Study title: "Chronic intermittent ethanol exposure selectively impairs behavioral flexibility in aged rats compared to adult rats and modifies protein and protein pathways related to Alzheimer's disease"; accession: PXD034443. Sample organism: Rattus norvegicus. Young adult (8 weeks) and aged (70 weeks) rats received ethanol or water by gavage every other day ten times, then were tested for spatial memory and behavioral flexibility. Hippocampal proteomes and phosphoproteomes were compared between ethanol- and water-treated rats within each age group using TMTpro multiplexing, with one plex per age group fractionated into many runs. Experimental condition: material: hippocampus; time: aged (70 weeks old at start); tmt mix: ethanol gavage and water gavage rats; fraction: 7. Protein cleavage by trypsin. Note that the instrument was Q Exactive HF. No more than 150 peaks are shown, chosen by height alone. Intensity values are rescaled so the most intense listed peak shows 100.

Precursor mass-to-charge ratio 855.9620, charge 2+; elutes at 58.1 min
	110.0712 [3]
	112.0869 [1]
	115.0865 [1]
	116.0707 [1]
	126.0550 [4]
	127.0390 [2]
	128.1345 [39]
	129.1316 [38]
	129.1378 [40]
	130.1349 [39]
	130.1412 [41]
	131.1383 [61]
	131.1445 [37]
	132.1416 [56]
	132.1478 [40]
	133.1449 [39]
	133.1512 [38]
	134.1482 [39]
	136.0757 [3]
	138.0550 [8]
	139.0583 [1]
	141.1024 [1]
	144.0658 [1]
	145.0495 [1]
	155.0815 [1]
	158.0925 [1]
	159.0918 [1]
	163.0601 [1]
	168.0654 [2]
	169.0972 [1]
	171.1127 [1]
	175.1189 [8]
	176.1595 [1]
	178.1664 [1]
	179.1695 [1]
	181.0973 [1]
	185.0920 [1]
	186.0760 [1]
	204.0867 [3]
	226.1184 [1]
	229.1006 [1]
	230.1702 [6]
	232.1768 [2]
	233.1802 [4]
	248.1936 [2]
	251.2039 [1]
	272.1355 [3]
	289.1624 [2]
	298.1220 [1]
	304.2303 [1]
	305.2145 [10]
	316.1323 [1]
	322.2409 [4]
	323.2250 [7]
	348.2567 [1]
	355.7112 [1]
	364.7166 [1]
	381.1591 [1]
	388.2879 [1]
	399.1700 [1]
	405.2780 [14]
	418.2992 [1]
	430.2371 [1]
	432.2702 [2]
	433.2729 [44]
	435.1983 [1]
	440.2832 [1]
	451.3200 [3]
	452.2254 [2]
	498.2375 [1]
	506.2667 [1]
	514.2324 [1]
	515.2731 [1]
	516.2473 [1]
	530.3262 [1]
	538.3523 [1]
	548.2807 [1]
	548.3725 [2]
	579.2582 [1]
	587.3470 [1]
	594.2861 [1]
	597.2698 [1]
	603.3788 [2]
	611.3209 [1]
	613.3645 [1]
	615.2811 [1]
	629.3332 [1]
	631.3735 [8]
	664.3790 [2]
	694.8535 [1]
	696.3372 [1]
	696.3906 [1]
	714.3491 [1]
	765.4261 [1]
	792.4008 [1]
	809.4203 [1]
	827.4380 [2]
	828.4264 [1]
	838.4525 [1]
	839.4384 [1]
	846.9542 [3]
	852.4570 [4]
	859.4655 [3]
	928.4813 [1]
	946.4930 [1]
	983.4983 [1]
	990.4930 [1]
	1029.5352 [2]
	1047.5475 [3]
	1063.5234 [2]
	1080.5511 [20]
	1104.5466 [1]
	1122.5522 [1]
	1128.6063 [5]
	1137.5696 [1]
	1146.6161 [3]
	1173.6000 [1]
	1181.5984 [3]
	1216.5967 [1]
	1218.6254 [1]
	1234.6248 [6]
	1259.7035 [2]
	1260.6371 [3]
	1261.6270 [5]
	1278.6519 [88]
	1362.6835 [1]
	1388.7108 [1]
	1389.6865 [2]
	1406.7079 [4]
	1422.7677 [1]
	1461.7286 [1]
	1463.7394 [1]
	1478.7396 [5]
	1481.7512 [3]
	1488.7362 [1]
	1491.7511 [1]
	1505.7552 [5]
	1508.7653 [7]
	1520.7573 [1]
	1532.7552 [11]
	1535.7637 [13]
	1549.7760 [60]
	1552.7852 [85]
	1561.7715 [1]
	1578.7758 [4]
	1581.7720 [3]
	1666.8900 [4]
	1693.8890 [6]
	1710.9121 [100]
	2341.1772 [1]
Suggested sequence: (+304.21)-QPTPMSTVLYNR
Certainty: confident, 99%
Modifications: a TMTpro tag on the N-terminus
Error: -0.0 ppm
Bond coverage: 11 of 11
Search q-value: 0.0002
Source protein: NudC domain-containing protein 1 (Nudcd1, A0A9K3Y8F7)
Protein positions: 519-530
Taxon: Rattus norvegicus
Explained peaks: Imm-R-NH3 = 112.0869; tag reporter = 128.1345; tag reporter = 129.1316; tag reporter = 129.1378; tag reporter = 130.1349; tag reporter = 130.1412; tag reporter = 131.1383; tag reporter = 131.1445; tag reporter = 132.1416; tag reporter = 132.1478; tag reporter = 133.1449; tag reporter = 133.1512; tag reporter = 134.1482; Imm-Y = 136.0757; y1-NH3 = 158.0925; y1 = 175.1189; y2-NH3 = 272.1355; y2 = 289.1624; int(PMS-H2O) = 298.1220; cleaved tag = 305.2145; int(PMS) = 316.1323; a1 = 405.2780; b1 = 433.2729; y3-NH3 = 435.1983; y3 = 452.2254; int(PTPMS) = 514.2324; int(PMSTV) = 516.2473; b2 = 530.3262; y4-NH3 = 548.2807; a3 = 603.3788; b3-H2O = 613.3645; int(PTPMST) = 615.2811; int(PMSTVL) = 629.3332; b3 = 631.3735; y5 = 664.3790; y6 = 765.4261; p-H2O++ = 846.9542; y7 = 852.4570; b5 = 859.4655; b6-H2O = 928.4813; b6 = 946.4930; y8 = 983.4983; b7-H2O = 1029.5352; b7 = 1047.5475; y9-NH3 = 1063.5234; y9 = 1080.5511; b8-H2O = 1128.6063; b8 = 1146.6161; y10 = 1181.5984; b9 = 1259.7035; y11-H2O = 1260.6371; y11-NH3 = 1261.6270; y11 = 1278.6519; b10 = 1422.7677; p = 1710.9121